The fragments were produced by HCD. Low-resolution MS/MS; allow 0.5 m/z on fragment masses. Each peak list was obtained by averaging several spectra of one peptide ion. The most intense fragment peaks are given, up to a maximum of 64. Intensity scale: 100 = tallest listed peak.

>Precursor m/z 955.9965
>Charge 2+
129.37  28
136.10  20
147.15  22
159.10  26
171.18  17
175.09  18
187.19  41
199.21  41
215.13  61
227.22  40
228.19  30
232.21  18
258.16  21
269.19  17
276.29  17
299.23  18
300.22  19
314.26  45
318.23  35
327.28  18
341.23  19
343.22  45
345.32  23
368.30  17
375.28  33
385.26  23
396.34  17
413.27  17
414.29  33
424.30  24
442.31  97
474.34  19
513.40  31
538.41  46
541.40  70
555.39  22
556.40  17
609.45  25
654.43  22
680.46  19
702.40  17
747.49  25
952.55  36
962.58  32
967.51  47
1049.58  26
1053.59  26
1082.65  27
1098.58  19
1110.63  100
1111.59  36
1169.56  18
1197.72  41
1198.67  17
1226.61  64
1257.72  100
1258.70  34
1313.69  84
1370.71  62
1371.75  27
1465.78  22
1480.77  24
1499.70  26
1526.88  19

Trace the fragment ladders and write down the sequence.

The precursor is at m/z 955.9965, its charge is 2+, and its neutral mass is 1909.978 Da.

y ladder as read from the C-terminus, with water plus a proton (19.018) as the base:
y1 147.15: +128.13 = K/Q
y2 276.29: +129.14 = E
y3 375.28: +98.99 = V
y4 538.41: +163.13 = Y
y5 609.45: +71.04 = A
y6 680.46: +71.01 = A
y ion 952.55: +272.09 = a gap (residues unknown)
y ion 1053.59: +101.04 = T
y ion 1110.63: +57.04 = G
y ion 1257.72: +147.09 = F
y ion 1370.71: +112.99 = L/I
y ion 1526.88: +156.17 = a gap, perhaps R, or G + V
Spacing between the final y ion and MH+: 384.11 = a gap (residues unknown)

b ladder as read from the N-terminus, with a proton (1.007) as the base:
b2 215.13: +214.12 = a gap, perhaps D + V, or L/I + T
b3 314.26: +99.13 = V
b4 385.26: +71.00 = A
b5 442.31: +57.05 = G
b6 541.40: +99.09 = V
b7 654.43: +113.03 = L/I

These singly charged ions give only part of the sequence: [214.12]VAGVLFGT[272.09]AAYVE(K/Q). I and L are not distinguished.

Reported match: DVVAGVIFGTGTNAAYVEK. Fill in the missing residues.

DV accounts for the 214.12 gap (calc. 214.095).
GTN accounts for the 272.09 gap (calc. 272.112).
Its calculated mass is 1909.979 Da, and the precursor gives 1909.978.

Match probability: 0.99
Fragment assignments:
136.10	imm(Y)
147.15	y1
187.19	a2
215.13	b2
258.16	y2-H2O
276.29	y2
314.26	b3
368.30	b4-NH3
375.28	y3
385.26	b4
414.29	a5
424.30	b5-H2O
442.31	b5
513.40	a6
538.41	y4
541.40	b6
609.45	y5
654.43	b7
680.46	y6
952.55	y9
1053.59	y10
1110.63	y11
1111.59	y11 iso1
1257.72	y12
1258.70	y12 iso1
1370.71	y13
1371.75	y13 iso1
1526.88	y15